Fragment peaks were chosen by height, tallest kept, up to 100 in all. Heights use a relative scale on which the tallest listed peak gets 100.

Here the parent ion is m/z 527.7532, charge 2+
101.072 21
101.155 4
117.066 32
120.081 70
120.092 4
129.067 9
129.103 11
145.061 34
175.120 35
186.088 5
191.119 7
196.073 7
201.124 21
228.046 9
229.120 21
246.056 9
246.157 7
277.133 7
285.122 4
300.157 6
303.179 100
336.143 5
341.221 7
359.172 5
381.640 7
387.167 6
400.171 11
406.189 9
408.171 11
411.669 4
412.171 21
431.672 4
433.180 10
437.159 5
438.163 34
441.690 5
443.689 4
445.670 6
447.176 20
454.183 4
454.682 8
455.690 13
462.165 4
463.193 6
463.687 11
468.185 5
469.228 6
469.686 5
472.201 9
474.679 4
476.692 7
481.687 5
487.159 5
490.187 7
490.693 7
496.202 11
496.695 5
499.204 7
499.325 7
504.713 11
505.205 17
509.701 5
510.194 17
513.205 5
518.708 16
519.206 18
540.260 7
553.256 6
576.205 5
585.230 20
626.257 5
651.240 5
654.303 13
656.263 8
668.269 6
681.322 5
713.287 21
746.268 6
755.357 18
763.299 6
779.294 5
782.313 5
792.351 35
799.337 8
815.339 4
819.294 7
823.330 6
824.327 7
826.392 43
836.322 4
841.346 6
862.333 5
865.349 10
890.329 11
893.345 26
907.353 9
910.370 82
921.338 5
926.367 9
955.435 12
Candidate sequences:
#1 VEATNAYMR	probable
Chemical formula: C44H71N13O15S | Monoisotopic mass: 1053.4913 Da | Mass error: +0.5 ppm | Matched intensity: 15% | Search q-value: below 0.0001 | Source protein: Membrane protein, putaive (DVU_2470, Q728Y2) | Protein positions: 12-20 | Species: Nitratidesulfovibrio vulgaris | Observed mass: 1053.492 Da | Order not fixed by the main ion series: Y7-M8
Matched peaks: {"y1": 175.120, "a2": 201.124, "b2": 229.120, "b3": 300.157, "y3": 469.228, "y4": 540.260, "y5": 654.303, "y6": 755.357, "y7": 826.392, "y8": 955.435}

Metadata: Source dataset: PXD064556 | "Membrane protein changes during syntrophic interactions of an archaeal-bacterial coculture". Species listed for the study: Nitratidesulfovibrio vulgaris str. Hildenborough and Methanococcus maripaludis S2. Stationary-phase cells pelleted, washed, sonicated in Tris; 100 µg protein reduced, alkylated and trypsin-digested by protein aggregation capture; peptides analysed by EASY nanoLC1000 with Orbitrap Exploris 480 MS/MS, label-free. Sample details: material: whole cells; medium: CCMA medium, anaerobic, 37 °C; time: stationary phase. Proteins were digested with trypsin. The mass spectrometer used was Orbitrap Exploris 480, with HCD as the fragmentation method.